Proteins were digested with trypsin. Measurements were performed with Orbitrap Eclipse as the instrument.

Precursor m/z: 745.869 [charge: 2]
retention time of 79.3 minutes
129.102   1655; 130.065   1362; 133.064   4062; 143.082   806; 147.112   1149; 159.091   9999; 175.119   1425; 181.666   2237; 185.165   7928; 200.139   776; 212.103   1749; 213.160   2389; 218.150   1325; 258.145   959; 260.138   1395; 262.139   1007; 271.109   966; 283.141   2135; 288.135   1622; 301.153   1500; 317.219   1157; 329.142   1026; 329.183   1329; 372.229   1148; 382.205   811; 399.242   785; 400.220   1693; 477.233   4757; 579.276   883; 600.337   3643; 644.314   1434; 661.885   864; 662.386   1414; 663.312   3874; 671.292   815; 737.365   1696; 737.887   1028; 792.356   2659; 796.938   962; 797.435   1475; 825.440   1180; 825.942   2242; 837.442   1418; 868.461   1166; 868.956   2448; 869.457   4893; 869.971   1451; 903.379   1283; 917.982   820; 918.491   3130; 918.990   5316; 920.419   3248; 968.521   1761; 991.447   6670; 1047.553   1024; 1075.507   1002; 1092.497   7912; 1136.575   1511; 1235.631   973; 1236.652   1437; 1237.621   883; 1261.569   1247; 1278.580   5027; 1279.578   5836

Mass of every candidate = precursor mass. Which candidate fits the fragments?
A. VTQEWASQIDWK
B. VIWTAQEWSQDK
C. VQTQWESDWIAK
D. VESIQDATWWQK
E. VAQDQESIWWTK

Selected: B, VIWTAQEWSQDK.

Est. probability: 99%
Fragment ions:
  129.10 y1-H2O
  147.11 y1
  159.09 Imm-W
  185.17 a2
  213.16 b2
  260.14 internal WT-CO
  262.14 y2
  288.14 internal WT
  399.24 b3
  477.23 y4
  663.31 y5
  737.37 precursor-NH3 2+
  792.36 y6
  903.38 y7-NH3
  920.42 y7
  991.45 y8
  1092.50 y9
  1261.57 y10-NH3
  1278.58 y10
  1279.58 y10 13C
Probably co-isolated: AASAVVSGGPDIRPALGDPADVAK [z=3] - b2 143.08, y2 218.15, b4 301.15, y3 317.22, b5 400.22, y6 600.34